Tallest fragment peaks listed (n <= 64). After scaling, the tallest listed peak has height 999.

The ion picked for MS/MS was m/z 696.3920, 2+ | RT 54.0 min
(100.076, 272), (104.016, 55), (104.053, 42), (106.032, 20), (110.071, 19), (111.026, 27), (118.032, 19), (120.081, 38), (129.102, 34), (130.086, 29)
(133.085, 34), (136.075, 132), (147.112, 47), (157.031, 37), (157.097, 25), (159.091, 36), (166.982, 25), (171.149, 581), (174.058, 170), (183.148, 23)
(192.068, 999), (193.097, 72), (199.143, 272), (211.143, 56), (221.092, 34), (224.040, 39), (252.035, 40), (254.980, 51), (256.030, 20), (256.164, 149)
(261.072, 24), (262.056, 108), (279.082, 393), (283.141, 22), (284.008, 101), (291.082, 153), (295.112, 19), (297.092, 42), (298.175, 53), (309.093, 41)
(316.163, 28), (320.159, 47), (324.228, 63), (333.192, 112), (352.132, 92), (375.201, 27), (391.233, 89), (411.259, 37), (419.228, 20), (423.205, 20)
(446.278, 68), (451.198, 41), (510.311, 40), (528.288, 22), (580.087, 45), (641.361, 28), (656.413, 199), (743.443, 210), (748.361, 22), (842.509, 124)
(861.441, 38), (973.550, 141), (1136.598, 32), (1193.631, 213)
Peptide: VVGYMVSPLLWK
Confidence in the match: 99%
Theoretical neutral mass: 1390.7683 Da | Mass error: +0.8 ppm | Share of listed intensity explained: 47% | Bonds covered: 9 of 11 | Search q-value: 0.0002 | Residues whose order the peaks leave open: P8-L9
Annotated peaks:
(100.076, 272) ?, (104.016, 55) ?, (104.053, 42) immonium M, (106.032, 20) ?, (110.071, 19) ?, (111.026, 27) ?, (118.032, 19) ?, (120.081, 38) ?, (129.102, 34) y(1)-H2O+, (130.086, 29) y(1)-NH3+
(133.085, 34) ?, (136.075, 132) immonium Y, (147.112, 47) y(1)+, (157.031, 37) ?, (157.097, 25) ?, (159.091, 36) immonium W, (166.982, 25) ?, (171.149, 581) a(2)+, (174.058, 170) ?, (183.148, 23) ?
(192.068, 999) ?, (193.097, 72) ?, (199.143, 272) b(2)+, (211.143, 56) ?, (221.092, 34) ?, (224.040, 39) ?, (252.035, 40) ?, (254.980, 51) ?, (256.030, 20) ?, (256.164, 149) b(3)+
(261.072, 24) ?, (262.056, 108) ?, (279.082, 393) ?, (283.141, 22) ?, (284.008, 101) ?, (291.082, 153) ?, (295.112, 19) ?, (297.092, 42) ?, (298.175, 53) int. SPL, (309.093, 41) ?
(316.163, 28) y(2)-NH3+, (320.159, 47) int. VGY, (324.228, 63) int. PLL, (333.192, 112) y(2)+, (352.132, 92) int. GYM, (375.201, 27) ?, (391.233, 89) a(4)+, (411.259, 37) int. SPLL, (419.228, 20) b(4)+, (423.205, 20) ?
(446.278, 68) y(3)+, (451.198, 41) int. VGYM, (510.311, 40) ?, (528.288, 22) ?, (580.087, 45) ?, (641.361, 28) ?, (656.413, 199) y(5)+, (743.443, 210) y(6)+, (748.361, 22) ?, (842.509, 124) y(7)+
(861.441, 38) ?, (973.550, 141) y(8)+, (1136.598, 32) ?, (1193.631, 213) y(10)+

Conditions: The enzyme used for digestion was trypsin. The mass spectrometer used for acquisition was Q Exactive HF.